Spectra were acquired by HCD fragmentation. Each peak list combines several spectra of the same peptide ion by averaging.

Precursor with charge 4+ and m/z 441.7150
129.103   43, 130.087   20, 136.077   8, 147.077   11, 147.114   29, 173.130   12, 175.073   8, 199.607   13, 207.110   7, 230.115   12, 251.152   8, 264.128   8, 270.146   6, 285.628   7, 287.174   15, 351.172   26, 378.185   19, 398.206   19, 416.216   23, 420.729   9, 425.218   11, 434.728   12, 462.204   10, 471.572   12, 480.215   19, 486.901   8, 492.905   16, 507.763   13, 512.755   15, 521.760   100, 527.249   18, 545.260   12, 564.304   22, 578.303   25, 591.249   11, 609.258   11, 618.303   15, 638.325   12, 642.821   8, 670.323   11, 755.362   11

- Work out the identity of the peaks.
  y1 (147.114), y3 (351.172), y4 (480.215), y5 (609.258), y12 2+ (670.323), y13 3+ (492.905), y14 4+ (398.206), b2 (175.073), b4 (425.218), b7 2+ (416.216), b10 2+ (521.760), b11 2+ (578.303), b12 2+ (642.821), y1-H2O (129.103), y1-NH3 (130.087), y3-CH4SO (287.174), y4-H2O (462.204), y5-CH4SO (545.260), y5-H2O (591.249), y12-CH4SO 2+ (638.325), b3-H2O (270.146), b10-H2O 2+ (512.755), a2 (147.077), internal IH (251.152), imm(Y) (136.077)

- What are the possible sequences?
  SSIHSYRGPGLEEGM(ox)K
Conf.: high